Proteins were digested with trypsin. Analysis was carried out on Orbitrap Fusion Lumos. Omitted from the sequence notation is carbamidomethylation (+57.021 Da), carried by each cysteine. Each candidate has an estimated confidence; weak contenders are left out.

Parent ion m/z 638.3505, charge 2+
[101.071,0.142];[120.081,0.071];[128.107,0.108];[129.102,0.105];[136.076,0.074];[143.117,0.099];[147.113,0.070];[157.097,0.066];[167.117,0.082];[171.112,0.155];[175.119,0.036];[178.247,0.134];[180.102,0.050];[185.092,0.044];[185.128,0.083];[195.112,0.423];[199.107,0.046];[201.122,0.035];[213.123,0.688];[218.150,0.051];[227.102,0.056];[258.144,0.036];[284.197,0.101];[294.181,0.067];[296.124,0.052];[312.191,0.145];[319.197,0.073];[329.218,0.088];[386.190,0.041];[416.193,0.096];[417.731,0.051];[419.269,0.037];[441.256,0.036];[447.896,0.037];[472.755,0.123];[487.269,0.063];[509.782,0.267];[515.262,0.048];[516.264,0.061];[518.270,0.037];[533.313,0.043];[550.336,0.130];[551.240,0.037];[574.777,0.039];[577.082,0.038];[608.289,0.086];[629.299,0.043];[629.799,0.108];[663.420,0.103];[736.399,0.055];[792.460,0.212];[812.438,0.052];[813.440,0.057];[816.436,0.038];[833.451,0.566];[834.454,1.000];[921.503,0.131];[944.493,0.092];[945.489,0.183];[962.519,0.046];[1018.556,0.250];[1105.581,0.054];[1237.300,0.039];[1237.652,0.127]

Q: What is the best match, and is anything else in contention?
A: GLSPEEIYVLR
Confidence: confident

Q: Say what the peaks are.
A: 175.12 y(1); 550.34 y(4); 663.42 y(5); 792.46 y(6); 921.50 y(7); 1018.56 y(8); 509.78 y(8)^2; 1105.58 y(9); 171.11 b(2); 258.14 b(3); 533.31 y(4)-NH3; 143.12 a(2); 136.08 immonium Y

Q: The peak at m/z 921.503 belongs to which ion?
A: Assignment for m/z 921.503: y(7), i.e. the last 7 residues (EEIYVLR), charge 1+.

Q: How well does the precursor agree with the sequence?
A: The m/z should be 638.3508 in theory, so the error is -0.5 ppm.

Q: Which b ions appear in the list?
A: b2 and b3.

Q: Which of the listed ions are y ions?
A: y1, y4, y5, y6, y7, y8 and y9.